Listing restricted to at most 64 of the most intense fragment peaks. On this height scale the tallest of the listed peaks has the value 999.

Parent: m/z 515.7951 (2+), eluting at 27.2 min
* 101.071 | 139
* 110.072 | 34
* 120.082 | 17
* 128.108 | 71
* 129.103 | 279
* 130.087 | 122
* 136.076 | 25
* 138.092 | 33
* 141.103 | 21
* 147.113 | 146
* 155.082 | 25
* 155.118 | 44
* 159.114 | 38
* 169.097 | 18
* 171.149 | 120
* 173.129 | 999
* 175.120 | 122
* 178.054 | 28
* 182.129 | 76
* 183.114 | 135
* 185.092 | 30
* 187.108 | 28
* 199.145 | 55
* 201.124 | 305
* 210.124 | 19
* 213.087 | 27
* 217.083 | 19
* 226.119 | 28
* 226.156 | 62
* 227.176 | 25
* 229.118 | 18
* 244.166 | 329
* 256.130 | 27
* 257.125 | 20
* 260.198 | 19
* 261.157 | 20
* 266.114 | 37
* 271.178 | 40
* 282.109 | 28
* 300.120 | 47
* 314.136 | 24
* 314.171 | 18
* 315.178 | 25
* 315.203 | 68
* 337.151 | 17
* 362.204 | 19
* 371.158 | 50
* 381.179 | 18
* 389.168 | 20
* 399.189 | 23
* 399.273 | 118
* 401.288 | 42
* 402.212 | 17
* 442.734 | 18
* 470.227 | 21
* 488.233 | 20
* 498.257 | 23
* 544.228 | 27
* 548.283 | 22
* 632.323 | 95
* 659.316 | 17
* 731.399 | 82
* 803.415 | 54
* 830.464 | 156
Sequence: TVVVDTTAPK
Confidence: almost certain
Also possible: n/a
Mods: none
Calculated monoisotopic mass: 1029.5706 Da
Error: +4.9 ppm
Share of listed intensity explained: 65%
Bond coverage: 6 of 9
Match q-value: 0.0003
Observed mass: 1029.576 Da
Order taken from the database: T1-V2, D5-T7
Marked peaks: [(129.10, "y1-H2O"), (130.09, "y1-NH3"), (141.10, "internal AP-CO"), (147.11, "y1"), (169.10, "internal AP"), (171.15, "internal VV-CO"), (173.13, "a2"), (183.11, "b2-H2O"), (199.15, "internal VV"), (201.12, "b2"), (217.08, "internal DT"), (226.16, "y2-H2O"), (244.17, "y2"), (314.17, "internal VVD"), (315.20, "y3"), (389.17, "internal DTTA"), (632.32, "y6"), (731.40, "y7"), (830.46, "y8")]

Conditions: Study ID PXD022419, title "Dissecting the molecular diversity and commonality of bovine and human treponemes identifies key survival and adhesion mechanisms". Sample details: material: cell pellet. The sample was digested using trypsin. Data were collected on Q Exactive.